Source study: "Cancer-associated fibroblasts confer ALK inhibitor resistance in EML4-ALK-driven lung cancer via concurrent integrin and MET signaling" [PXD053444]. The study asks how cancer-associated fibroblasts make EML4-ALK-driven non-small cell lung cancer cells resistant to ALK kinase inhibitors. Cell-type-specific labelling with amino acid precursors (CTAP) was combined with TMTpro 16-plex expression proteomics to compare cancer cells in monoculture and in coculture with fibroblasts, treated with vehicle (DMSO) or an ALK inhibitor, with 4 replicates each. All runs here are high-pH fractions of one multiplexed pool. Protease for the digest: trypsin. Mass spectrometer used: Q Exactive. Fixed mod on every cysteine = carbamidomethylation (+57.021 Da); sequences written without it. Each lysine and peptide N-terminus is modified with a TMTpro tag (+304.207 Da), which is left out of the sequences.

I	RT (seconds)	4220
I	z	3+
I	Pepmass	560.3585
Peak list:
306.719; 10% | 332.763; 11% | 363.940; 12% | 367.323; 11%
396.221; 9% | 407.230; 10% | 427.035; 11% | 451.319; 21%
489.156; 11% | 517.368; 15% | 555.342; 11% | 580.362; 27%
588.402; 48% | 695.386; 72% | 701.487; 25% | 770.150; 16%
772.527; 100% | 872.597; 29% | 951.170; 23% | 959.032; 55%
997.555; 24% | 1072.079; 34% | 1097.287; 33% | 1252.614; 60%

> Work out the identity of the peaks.
- 772.527: b5
- 695.386: y3
- 588.402: b3
- 580.362: y2
- 701.487: b4
- 451.319: y1
- 517.368: b2
- 396.221: y4-NH3(2+)

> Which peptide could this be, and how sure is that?
LVALAVIDEK
Estimated confidence: 99%